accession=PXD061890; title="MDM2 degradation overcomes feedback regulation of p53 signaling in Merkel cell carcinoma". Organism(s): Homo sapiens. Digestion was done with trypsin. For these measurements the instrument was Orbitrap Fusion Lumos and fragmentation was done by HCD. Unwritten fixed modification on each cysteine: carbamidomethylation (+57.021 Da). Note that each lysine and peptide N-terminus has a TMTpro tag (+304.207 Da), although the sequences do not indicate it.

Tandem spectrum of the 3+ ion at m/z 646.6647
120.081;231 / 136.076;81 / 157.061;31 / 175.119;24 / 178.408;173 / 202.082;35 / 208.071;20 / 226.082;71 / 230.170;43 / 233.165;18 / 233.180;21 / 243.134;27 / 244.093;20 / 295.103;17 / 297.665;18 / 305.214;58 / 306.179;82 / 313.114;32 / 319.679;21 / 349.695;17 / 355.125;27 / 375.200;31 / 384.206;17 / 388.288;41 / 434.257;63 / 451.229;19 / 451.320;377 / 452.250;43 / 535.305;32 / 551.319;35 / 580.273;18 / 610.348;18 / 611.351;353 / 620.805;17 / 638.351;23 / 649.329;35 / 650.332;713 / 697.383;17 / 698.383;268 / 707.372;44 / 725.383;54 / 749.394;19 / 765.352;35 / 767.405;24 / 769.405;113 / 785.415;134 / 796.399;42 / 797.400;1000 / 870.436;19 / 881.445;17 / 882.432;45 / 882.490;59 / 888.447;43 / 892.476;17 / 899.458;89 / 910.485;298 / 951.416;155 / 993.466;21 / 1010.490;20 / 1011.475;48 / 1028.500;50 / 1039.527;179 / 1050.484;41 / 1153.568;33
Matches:
- ETDFIENSSCK (confidence 99%)
PTMs: only the fixed ones | Molecular formula: C70[13C]14H134N16[15N]4O29S | Matched intensity: 78% | Cleavages seen: 10 of 10 | Protein: Gametogenetin-binding protein 2 (GGNBP2, Q9H3C7) | Protein's organism: Homo sapiens | Residues the ladder does not order: none
Ion assignments:
mz,ion
797.400,b_4
650.332,b_3
451.320,y_1
611.351,y_2
910.485,b_5
698.383,y_3
120.081,imm(F)
1039.527,b_6
785.415,y_4
769.405,a_4
899.458,y_5
306.179,y_2^2
226.082,int EN-H2O
434.257,b_1
882.490,a_5
305.214,cleaved tag
1028.500,y_6
1011.475,y_6-NH3
882.432,y_5-NH3
202.082,int NS
1153.568,b_7
535.305,b_2
243.134,int IE
767.405,y_4-H2O
244.093,int EN
1010.490,y_6-H2O
297.665,y_2-NH3^2
349.695,y_3^2
892.476,b_5-H2O
384.206,y_4-H2O^2
881.445,y_5-H2O